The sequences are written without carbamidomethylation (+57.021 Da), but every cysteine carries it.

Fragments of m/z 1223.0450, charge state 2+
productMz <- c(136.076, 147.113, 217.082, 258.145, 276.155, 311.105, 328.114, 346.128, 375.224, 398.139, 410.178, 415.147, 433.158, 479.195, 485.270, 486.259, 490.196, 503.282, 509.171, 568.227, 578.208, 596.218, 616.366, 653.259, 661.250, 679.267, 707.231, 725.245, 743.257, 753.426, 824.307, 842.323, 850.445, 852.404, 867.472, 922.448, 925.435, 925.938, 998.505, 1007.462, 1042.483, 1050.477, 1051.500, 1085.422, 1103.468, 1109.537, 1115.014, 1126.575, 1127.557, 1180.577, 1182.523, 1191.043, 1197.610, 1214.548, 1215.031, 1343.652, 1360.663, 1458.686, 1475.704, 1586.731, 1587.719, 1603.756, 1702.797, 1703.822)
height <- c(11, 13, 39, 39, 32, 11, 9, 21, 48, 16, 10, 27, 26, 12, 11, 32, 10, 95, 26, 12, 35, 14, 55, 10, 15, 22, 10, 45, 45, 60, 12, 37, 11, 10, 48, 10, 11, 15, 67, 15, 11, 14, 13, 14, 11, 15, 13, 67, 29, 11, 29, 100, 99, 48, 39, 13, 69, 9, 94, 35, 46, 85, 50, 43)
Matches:
- SEESYM(ox)VQDYAQMNHIQVEK: high, 99%
Modifications: oxidation on M6; Molecular formula: C103H157N27O38S2; Calculated monoisotopic mass: 2444.0624 Da; Backbone bonds with an ion: 18 of 19; Protein: Rho guanine nucleotide exchange factor 16 (ARHGEF16, Q5VV41); Residues: 542-561; Protein's organism: Homo sapiens; Neutral mass: 2444.075 Da; Residues whose order the peaks leave open: S1-E2
Annotation:
1191.043  parent-CH4SO++
1197.610  y10
503.282  y4
1475.704  y12
1603.756  y13
1360.663  y11
998.505  y8
1126.575  y9
753.426  y6
616.366  y5
1702.797  y14
375.224  y3
1214.548  parent-NH3++
867.472  y7
725.245  b6-H2O
743.257  b6
217.082  b2
258.145  y2-H2O
842.323  b7
1586.731  y13-NH3
578.208  b5-H2O
276.155  y2
486.259  y4-NH3
415.147  b4-H2O
433.158  b4
346.128  b3
398.139  internal SYM(ox)
925.938  y15++ 13C
1109.537  y9-NH3
596.218  b5
1050.477  y17++
1085.422  b9
147.113  y1
1115.014  y18++
1343.652  y11-NH3
824.307  b7-H2O
568.227  a5
850.445  y7-NH3
925.435  y15++
311.105  internal YM(ox)
485.270  y4-H2O
136.076  immonium Y
1180.577  y10-NH3
490.196  internal M(ox)VQD
410.178  internal YM(ox)V
1458.686  y12-NH3
328.114  b3-H2O

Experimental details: Sample source (organism): Homo sapiens. Digestion enzyme: trypsin. Frag. method: HCD.